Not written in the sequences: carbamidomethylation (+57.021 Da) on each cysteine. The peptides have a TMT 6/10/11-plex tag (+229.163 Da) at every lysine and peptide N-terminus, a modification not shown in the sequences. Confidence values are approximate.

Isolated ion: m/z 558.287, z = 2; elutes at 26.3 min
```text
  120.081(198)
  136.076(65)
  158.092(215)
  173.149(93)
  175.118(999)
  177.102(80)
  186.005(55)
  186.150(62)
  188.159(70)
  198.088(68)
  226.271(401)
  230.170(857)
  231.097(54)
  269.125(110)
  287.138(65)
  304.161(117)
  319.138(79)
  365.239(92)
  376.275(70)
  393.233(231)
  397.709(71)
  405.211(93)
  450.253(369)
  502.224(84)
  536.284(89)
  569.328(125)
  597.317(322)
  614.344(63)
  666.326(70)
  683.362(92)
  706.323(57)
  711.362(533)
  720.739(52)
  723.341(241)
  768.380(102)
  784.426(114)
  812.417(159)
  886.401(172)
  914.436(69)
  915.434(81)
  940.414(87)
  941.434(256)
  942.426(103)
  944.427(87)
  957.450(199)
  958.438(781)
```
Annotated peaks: 175.118 y(1) | 304.161 y(2) | 405.211 y(3) | 666.326 y(5) | 723.341 y(6) | 393.233 b(1) | 450.253 b(2) | 597.317 b(3) | 711.362 b(4) | 812.417 b(5) | 158.092 y(1)-NH3 | 287.138 y(2)-NH3 | 502.224 y(4)-NH3 | 706.323 y(6)-NH3 | 365.239 a(1) | 569.328 a(3) | 231.097 internal-TE | 319.138 internal-GFN | 120.081 immonium F | 136.076 immonium Y | 230.170 whole tag
Proposed peptide: YGFNTER
Confidence: secure, 99%
Also possible: -
PTMs: only the fixed ones | Monoisotopic mass: 1114.5610 Da | Backbone bonds with an ion: 6 of 6 | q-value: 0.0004 | Source protein: Putative ATP-dependent RNA helicase DHX57 (DHX57, Q6P158) | Location: 192-198 | Taxon: Homo sapiens | Order not fixed by the main ion series: none

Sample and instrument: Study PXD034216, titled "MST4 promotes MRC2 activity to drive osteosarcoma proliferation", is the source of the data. The material is from Homo sapiens. Experimental condition: strain: SaOS-2; material: osteosarcoma cells; tmt mix: MST4 overexpression and empty vector control, three replicates each. Protease: trypsin. MS2 spectra: HCD, acquired on Orbitrap Fusion.